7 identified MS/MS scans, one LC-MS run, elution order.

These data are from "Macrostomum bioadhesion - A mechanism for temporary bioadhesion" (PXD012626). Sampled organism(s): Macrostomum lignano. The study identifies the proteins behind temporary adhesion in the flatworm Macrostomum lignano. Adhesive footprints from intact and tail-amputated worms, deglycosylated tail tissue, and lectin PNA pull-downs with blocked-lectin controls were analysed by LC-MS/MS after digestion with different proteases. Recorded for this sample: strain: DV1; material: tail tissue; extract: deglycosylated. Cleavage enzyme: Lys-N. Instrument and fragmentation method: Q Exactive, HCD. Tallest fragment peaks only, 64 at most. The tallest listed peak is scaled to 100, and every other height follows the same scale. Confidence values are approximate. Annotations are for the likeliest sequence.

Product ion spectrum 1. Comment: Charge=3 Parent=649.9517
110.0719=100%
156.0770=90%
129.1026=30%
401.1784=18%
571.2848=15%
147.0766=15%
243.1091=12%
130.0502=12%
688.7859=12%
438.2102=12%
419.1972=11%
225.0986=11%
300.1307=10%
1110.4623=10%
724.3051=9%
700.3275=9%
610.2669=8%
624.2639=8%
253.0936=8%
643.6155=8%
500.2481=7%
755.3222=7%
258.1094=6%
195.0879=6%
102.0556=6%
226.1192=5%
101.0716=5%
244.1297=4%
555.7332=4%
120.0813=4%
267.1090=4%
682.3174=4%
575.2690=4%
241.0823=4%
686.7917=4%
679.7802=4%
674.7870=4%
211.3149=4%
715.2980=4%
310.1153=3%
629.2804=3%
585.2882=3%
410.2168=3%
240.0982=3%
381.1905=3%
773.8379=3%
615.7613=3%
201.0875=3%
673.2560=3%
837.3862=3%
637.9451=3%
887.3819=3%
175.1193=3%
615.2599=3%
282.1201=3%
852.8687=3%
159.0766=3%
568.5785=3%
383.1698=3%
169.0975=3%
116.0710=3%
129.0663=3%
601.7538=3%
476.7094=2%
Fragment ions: 156.0770: y1 +H | 243.1091: y2 +S | 300.1307: y3 +G | 401.1784: y4 +T | 500.2481: y5 +V | 571.2848: y6 +A | 700.3275: y7 +E | 837.3862: y8 +H | 419.1972: y8++ | 476.7094: y9++ +D | 629.2804: y12++ +ASF | 686.7917: y13++ +D | 755.3222: y14++ +H | 568.5785: y16+++ +GH | 244.1297: b2 +KD | 438.2102: b4 +GH | 575.2690: b5 +H | 1110.4623: b10 | 555.7332: b10++ | 624.2639: b11++ +H | 688.7859: b12++ +E | 724.3051: b13++ +A | 773.8379: b14++ +V | 852.8687: b16++ +TG | 225.0986: y2-H2O | 282.1201: y3-H2O | 383.1698: y4-H2O | 682.3174: y7-H2O | 226.1192: b2-H2O | 615.2599: b11-H2O++ | 679.7802: b12-H2O++ | 715.2980: b13-H2O++ | 887.3819: b17-H2O++ | 410.2168: a4 | 643.6155: parent-H2O+++ | 159.0766: int AS | 195.0879: int GH | 201.0875: int EA | 253.0936: int HD | 267.1090: int HE | 310.1153: int DGH | 102.0556: E immonium | 110.0719: H immonium | 120.0813: F immonium | 615.7613: b11-H2O++ isotope
Leading candidate: KDGHHDASFDHEAVTGSH isolated at M+1 (almost certain)
Formula: C81H115N27O30; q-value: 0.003; From protein: Reticulocalbin-3 (BOX15_Mlig024316g1, A0A267GP25); Location: 42-59

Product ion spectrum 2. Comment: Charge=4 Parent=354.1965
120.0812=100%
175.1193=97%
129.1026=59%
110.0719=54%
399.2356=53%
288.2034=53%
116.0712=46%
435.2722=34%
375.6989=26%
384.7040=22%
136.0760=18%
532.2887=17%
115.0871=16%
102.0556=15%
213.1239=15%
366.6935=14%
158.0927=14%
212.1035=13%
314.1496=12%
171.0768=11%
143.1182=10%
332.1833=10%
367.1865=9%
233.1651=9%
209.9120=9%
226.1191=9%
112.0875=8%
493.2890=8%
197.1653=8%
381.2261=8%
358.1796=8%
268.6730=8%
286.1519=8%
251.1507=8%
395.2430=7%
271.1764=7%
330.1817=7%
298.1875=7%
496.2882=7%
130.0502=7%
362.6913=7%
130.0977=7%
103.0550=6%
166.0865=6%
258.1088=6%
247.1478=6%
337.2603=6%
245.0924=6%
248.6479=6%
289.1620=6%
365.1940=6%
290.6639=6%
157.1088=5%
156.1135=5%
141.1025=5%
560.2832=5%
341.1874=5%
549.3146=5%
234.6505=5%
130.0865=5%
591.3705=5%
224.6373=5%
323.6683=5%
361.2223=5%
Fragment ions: 175.1193: y1 +R | 288.2034: y2 +I | 435.2722: y3 +F | 549.3146: y4 +N | 493.2890: b4 | 247.1478: b4++ | 290.6639: b5++ +S | 341.1874: b6++ +T | 384.7040: b7++ +S | 157.1088: y1-H2O | 158.0927: y1-NH3 | 271.1764: y2-NH3 | 532.2887: y4-NH3 | 226.1191: b2-NH3 | 332.1833: b6-H2O++ | 375.6989: b7-H2O++ | 212.1035: int PN | 251.1507: int LH | 365.1940: int NLH | 110.0719: H immonium | 112.0875: R-NH3 immonium | 120.0812: F immonium
Leading candidate: KNLHSTSPNFIR (almost certain)
Formula: C62H100N20O18; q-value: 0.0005

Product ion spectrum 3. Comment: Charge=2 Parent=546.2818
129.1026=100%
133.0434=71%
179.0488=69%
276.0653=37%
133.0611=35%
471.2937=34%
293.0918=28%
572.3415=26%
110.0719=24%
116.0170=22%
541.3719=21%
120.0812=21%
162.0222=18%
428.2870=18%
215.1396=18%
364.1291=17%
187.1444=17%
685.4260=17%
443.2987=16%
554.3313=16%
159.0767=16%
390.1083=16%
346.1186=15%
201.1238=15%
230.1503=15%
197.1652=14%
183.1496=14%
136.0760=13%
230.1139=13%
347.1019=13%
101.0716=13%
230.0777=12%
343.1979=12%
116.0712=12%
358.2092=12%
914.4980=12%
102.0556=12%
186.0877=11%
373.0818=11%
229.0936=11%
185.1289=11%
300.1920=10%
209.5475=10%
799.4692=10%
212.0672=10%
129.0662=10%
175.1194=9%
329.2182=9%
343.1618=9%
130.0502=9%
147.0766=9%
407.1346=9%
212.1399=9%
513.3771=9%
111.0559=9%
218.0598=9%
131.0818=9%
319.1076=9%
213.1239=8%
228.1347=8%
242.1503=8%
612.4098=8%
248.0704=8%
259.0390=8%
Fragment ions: 179.0488: y1 +C(cam) | 293.0918: y2 +N | 407.1346: y3 +N | 230.1503: b2 +KT | 358.2092: b4 +GA | 471.2937: b5 +I | 572.3415: b6 +T | 685.4260: b7 +L | 799.4692: b8 +N | 276.0653: y2-NH3 | 390.1083: y3-NH3 | 212.1399: b2-H2O | 213.1239: b2-NH3 | 554.3313: b6-H2O | 443.2987: a5 | 230.1139: int TGA | 242.1503: int GAI | 343.1979: int TGAI | 133.0434: C(cam) immonium
Leading candidate: KTGAITLNNC(cam) (almost certain)
Formula: C44H78N14O16S; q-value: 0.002

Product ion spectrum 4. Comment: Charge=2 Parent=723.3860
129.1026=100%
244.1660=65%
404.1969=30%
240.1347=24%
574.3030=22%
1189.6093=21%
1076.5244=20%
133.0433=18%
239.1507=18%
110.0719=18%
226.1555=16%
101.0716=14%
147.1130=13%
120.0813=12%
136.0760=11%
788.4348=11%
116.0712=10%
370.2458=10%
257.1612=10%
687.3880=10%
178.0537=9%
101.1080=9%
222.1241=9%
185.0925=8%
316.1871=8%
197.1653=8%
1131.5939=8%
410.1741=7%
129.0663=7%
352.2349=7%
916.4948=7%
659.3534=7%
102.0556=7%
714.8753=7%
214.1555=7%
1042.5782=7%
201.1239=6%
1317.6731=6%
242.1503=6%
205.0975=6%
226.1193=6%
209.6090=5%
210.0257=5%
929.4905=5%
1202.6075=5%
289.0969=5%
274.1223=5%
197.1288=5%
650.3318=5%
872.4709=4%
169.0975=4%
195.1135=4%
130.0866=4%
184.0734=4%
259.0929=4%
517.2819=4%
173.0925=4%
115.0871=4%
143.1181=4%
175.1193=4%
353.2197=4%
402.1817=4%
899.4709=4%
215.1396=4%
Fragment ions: 147.1130: y1 +K | 244.1660: y2 +P | 404.1969: y3 +C(cam) | 517.2819: y4 +L | 574.3030: y5 +G | 687.3880: y6 +I | 788.4348: y7 +T | 916.4948: y8 +Q | 1076.5244: y9 +C(cam) | 1189.6093: y10 +I | 1317.6731: y11 +Q | 257.1612: b2 +KQ | 370.2458: b3 +I | 872.4709: b7 | 929.4905: b8 +G | 1042.5782: b9 +L | 1202.6075: b10 +C(cam) | 650.3318: b11++ +P | 129.1026: y1-H2O | 130.0866: y1-NH3 | 226.1555: y2-H2O | 899.4709: y8-NH3 | 239.1507: b2-H2O | 240.1347: b2-NH3 | 352.2349: b3-H2O | 353.2197: b3-NH3 | 101.1080: a1 | 714.8753: parent-NH3++ | 197.1288: int TI-H2O | 214.1555: int QI-CO | 215.1396: int TI | 242.1503: int QI | 274.1223: int IC(cam) | 289.0969: int C(cam)Q | 402.1817: int QIC(cam) | 101.0716: Q immonium | 133.0433: C(cam) immonium
Leading candidate: KQIC(cam)QTIGLC(cam)PK (almost certain)
Formula: C61H108N18O18S2; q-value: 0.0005

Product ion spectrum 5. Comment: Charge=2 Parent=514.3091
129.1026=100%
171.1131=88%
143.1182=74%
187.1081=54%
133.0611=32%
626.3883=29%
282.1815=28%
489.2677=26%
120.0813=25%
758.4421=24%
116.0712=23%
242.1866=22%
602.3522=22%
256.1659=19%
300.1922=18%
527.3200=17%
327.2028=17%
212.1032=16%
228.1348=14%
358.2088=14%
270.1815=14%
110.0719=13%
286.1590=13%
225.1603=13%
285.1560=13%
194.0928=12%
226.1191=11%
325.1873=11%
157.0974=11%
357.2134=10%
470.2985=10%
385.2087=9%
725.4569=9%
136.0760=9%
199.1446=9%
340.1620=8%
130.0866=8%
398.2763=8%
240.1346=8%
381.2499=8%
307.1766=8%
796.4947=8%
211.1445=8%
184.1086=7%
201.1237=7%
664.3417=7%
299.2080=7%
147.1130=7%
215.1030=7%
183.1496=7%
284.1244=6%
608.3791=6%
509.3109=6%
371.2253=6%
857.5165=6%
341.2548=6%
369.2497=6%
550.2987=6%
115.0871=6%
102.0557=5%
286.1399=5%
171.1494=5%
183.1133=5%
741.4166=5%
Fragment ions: 133.0611: y1 +N | 489.2677: y4 +KEV | 602.3522: y5 +I | 758.4421: y7 +GV | 857.5165: y8 +V | 171.1131: b2 +VA | 270.1815: b3 +V | 327.2028: b4 +G | 796.4947: b8 | 215.1030: y2-NH3 | 741.4166: y7-NH3 | 143.1182: a2 | 242.1866: a3 | 299.2080: a4 | 228.1348: int AVG | 256.1659: int VGV | 341.2548: int VIK | 357.2134: int KEV | 369.2497: int VGVI | 398.2763: int GVIK | 470.2985: int VIKE | 102.0557: E immonium
Leading candidate: VAVGVIKEVN (highly likely)
Formula: C46H82N12O14; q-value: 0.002

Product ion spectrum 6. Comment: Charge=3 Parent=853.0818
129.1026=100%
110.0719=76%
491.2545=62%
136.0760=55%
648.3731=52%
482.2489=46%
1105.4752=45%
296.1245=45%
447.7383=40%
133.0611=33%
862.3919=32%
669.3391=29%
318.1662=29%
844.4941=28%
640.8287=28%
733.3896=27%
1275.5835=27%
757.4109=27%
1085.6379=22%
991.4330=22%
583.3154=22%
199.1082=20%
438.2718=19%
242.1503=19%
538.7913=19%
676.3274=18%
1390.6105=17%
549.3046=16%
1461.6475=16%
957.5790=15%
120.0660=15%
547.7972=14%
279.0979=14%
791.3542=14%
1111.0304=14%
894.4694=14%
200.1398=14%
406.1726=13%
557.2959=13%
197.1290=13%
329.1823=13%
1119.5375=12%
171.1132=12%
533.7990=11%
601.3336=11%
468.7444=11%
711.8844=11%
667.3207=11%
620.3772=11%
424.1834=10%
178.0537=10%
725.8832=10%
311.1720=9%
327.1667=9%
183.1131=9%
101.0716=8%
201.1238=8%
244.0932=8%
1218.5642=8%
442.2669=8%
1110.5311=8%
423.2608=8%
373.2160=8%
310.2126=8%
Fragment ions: 120.0660: y1 +T | 318.1662: y3 +PT | 676.3274: y6 +RDS | 791.3542: y7 +D | 862.3919: y8 +A | 991.4330: y9 +E | 1105.4752: y10 +N | 1218.5642: y11 +L | 1275.5835: y12 +G | 1390.6105: y13 +D | 1461.6475: y14 +A | 200.1398: b2 +KA | 329.1823: b3 +E | 442.2669: b4 +I | 557.2959: b5 +D | 757.4109: b7 +SL | 894.4694: b8 +H | 447.7383: b8++ | 491.2545: b9++ +S | 547.7972: b10++ +L | 583.3154: b11++ +A | 640.8287: b12++ +D | 669.3391: b13++ +G | 725.8832: b14++ +L | 1119.5375: b21++ | 183.1131: b2-NH3 | 311.1720: b3-H2O | 482.2489: b9-H2O++ | 538.7913: b10-H2O++ | 1110.5311: b21-H2O++ | 1111.0304: b21-NH3++ | 171.1132: int GL | 199.1082: int PT | 201.1238: int SL | 244.0932: int NE | 110.0719: H immonium
Leading candidate: KAEIDSLHSLADGLNEADRDSPTT isolated at M+2 (almost certain)
Formula: C105H171N31O43; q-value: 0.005

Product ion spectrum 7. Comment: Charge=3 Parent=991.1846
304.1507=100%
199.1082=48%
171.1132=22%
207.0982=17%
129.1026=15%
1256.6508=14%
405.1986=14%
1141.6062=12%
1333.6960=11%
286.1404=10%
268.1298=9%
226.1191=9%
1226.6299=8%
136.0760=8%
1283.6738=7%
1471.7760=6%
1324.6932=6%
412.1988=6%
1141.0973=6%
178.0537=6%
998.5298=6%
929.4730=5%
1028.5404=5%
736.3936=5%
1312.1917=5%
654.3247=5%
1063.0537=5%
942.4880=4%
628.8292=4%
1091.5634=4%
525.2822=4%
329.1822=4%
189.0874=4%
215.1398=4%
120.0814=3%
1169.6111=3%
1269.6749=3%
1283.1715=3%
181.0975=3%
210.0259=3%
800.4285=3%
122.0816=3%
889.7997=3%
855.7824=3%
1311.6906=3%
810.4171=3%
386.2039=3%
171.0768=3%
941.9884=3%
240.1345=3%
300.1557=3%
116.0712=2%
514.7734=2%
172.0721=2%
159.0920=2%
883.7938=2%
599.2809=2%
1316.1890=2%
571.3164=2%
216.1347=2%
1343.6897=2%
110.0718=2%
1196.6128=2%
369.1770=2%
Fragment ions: 207.0982: y2 +TS | 304.1507: y3 +P | 405.1986: y4 +T | 329.1822: b3 +KAE | 800.4285: b7 | 929.4730: b8 +E | 1028.5404: b9 +V | 514.7734: b9++ | 571.3164: b10++ +L | 1256.6508: b11 +D | 628.8292: b11++ | 1343.6897: b12 +S | 1471.7760: b13 +K | 736.3936: b13++ | 941.9884: b16++ +PQW | 998.5298: b17++ +I | 1063.0537: b18++ +E | 1091.5634: b19++ +G | 1141.0973: b20++ +V | 1169.6111: b21++ +G | 1226.6299: b22++ +N | 1283.1715: b23++ +L | 1333.6960: b24++ +T | 189.0874: y2-H2O | 286.1404: y3-H2O | 1324.6932: b24-H2O++ | 171.1132: int TP-CO | 172.0721: int GN | 181.0975: int TP-H2O | 199.1082: int TP | 215.1398: int LT | 216.1347: int SK | 226.1191: int PQ | 300.1557: int IEG | 386.2039: int GNLT | 412.1988: int PQW | 525.2822: int PQWI | 654.3247: int PQWIE | 159.0920: W immonium | 942.4880: b16++ isotope | 1141.6062: b20++ isotope | 1283.6738: b23++ isotope
Leading candidate: KAESREVEVLDSKPQWIEGVGNLTPTS isolated at M+2 (almost certain)
Formula: C129H209N35O45; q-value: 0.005